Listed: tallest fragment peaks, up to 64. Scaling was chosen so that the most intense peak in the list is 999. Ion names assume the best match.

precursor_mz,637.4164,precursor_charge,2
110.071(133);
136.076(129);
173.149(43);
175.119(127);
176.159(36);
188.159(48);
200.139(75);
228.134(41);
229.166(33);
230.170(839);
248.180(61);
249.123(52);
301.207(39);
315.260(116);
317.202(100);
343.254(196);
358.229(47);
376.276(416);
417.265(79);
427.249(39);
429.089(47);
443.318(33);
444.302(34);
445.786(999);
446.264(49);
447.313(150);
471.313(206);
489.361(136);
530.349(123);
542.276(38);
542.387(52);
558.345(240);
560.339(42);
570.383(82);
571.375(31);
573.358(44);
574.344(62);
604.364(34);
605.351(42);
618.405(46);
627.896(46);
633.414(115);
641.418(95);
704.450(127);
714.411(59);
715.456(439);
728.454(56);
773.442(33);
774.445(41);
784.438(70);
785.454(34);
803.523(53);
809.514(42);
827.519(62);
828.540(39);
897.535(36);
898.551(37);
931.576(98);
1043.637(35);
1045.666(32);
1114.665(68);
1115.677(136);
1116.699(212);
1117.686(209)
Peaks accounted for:
cleaved tag	230.170
a1	315.260
b1	343.254
y1	376.276
a2	443.318
y2	447.313
b2	471.313
a3	542.387
b3	570.383
y4	633.414
b4	641.418
y5	704.450
b5	728.454
y6	803.523
b6-H2O	809.514
b6	827.519
b7	898.551
y7	931.576
Leading candidate: (tmt)-LQVASVAK(tmt) (prob. 99%)
Chemical formula: C52[13C]8H106N12[15N]2O15
Theoretical neutral mass: 1272.8171 Da
Error: +0.9 ppm
Matched intensity: 38%
Bond coverage: 7 of 7
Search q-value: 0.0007
Source protein: Opposite strand transcription unit to Stag3 (Castor2, A6J0K8)
Protein's organism: Rattus norvegicus
Neutral mass: 1272.818 Da

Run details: The biological source of the sample is Rattus norvegicus. Digest: trypsin. The data come from LTQ Orbitrap Elite.